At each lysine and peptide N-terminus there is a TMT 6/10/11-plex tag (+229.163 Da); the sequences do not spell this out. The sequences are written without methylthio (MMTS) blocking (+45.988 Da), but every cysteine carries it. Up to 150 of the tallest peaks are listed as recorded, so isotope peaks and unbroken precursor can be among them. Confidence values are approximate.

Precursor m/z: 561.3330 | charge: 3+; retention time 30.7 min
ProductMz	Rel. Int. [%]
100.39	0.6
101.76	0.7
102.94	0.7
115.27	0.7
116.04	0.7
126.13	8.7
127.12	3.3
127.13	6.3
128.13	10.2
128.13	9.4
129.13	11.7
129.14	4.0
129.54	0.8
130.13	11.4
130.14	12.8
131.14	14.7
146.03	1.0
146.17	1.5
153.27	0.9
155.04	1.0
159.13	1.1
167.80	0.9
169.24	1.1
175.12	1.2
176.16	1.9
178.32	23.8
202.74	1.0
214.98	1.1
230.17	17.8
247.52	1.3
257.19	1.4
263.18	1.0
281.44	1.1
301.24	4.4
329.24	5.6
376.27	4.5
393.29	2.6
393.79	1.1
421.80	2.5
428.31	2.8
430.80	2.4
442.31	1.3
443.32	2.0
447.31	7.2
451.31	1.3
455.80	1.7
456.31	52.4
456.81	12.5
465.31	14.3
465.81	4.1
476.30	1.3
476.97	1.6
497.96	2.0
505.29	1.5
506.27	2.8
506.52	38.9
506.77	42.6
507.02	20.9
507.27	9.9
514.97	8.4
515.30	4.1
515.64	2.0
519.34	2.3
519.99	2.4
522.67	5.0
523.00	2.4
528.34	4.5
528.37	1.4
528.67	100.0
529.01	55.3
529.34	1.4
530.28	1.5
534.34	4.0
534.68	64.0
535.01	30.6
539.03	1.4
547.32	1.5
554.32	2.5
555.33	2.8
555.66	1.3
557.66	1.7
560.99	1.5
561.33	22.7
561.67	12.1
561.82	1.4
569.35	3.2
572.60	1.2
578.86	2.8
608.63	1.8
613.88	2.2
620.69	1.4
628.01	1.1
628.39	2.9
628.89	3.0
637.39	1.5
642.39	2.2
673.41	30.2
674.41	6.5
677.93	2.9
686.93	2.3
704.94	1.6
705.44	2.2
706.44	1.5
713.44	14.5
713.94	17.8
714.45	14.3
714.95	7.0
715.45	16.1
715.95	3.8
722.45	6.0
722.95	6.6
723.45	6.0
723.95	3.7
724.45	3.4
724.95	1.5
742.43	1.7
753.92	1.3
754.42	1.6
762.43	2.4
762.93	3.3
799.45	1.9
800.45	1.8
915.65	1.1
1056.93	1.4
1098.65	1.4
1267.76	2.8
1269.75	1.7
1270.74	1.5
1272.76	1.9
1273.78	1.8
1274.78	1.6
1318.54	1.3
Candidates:
1) VVKGS(ph)PEAK	0.99
Mods: phosphorylation on S5 | Formula: C64[13C]12H132N14[15N]3O22P | Monoisotopic mass: 1680.9784 Da | Mass error: -0.7 ppm | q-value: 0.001 | Order not shown by the fragments: P6-E7
Marked peaks: 126.13 [tag reporter], 127.12 [tag reporter], 127.13 [tag reporter], 128.13 [tag reporter], 128.13 [tag reporter], 129.13 [tag reporter], 129.14 [tag reporter], 130.13 [tag reporter], 130.14 [tag reporter], 131.14 [tag reporter], 230.17 [intact tag], 301.24 [a1], 329.24 [b1], 376.27 [y1], 393.29 [b3^2], 393.79 [b3^2 isotope], 421.80 [b4^2], 428.31 [b2], 447.31 [y2], 456.31 [b5-H3PO4^2], 456.81 [b5-H3PO4^2 isotope], 505.29 [b5^2], 528.67 [prec-H3PO4^3], 529.01 [prec-H3PO4^3 isotope], 529.34 [prec-H3PO4^3 2nd isotope], 555.33 [prec-H2O^3], 555.66 [prec-H2O^3 isotope], 561.33 [prec^3], 561.67 [prec^3 isotope], 569.35 [b7-H3PO4^2], 578.86 [y7-H3PO4^2], 628.39 [y8-H3PO4^2], 628.89 [y8-H3PO4^2 isotope], 673.41 [y4], 674.41 [y4 isotope], 742.43 [y5-H3PO4], 799.45 [y6-H3PO4], 800.45 [y6-H3PO4 isotope]

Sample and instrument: Material from Mus musculus was analysed. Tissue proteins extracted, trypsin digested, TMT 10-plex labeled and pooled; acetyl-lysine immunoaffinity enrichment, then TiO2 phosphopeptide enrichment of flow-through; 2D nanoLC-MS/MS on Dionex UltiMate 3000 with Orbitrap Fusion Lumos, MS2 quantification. Recorded for this sample: strain: C57BL/6J; material: quadriceps muscle; extract: TiO2 phosphopeptide enrichment (acetyl-lysine flow-through); sex: male; mixed groups: young, aged, aged + Corylin, pooled reference. Digest: trypsin. MS used: Orbitrap Fusion Lumos.